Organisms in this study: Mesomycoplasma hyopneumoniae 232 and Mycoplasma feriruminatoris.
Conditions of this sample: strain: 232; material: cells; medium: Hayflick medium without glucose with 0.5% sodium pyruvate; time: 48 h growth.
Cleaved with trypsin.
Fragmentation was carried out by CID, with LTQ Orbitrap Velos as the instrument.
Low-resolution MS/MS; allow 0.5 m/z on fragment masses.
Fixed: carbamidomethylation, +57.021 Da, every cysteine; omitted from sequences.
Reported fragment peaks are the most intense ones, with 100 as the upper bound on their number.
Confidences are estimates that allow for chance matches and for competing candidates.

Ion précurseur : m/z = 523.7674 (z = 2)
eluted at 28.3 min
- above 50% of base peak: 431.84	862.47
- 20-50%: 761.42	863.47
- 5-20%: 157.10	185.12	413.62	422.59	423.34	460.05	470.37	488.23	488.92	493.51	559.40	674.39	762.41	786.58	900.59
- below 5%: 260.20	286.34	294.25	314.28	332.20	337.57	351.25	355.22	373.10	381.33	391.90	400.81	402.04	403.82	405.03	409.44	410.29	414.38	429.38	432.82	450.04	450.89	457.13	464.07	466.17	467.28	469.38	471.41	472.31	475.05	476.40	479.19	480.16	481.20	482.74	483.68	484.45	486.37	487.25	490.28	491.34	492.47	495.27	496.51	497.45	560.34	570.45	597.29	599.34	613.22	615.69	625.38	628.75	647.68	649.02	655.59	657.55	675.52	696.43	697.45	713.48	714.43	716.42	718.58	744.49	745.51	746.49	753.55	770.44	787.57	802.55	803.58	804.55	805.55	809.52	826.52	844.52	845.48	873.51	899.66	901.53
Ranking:
  AITSDHAGFK (confidence 0.99)
Precursor mass error: +0.9 ppm; Share of listed intensity explained: 59%; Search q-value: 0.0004; Source protein: Ribose-5-phosphate isomerase (mhp594, Q5ZZW3); Residues: 6-15; Organism: Mesomycoplasma hyopneumoniae; Specificity: one end was not made by the enzyme
Labelled peaks: 431.84 [y8++], 862.47 [y8], 863.47 [y8 isotope], 761.42 [y7], 674.39 [y6], 488.23 [b5], 157.10 [a2], 559.40 [y5], 185.12 [b2], 762.41 [y7 isotope], 470.37 [b5-H2O], 900.59 [b9], 844.52 [y8-H2O], 351.25 [y3], 286.34 [b3], 696.43 [b7], 901.53 [b9 isotope], 675.52 [y6 isotope], 625.38 [b6], 560.34 [y5 isotope], 355.22 [b4-H2O], 471.41 [b5-H2O isotope]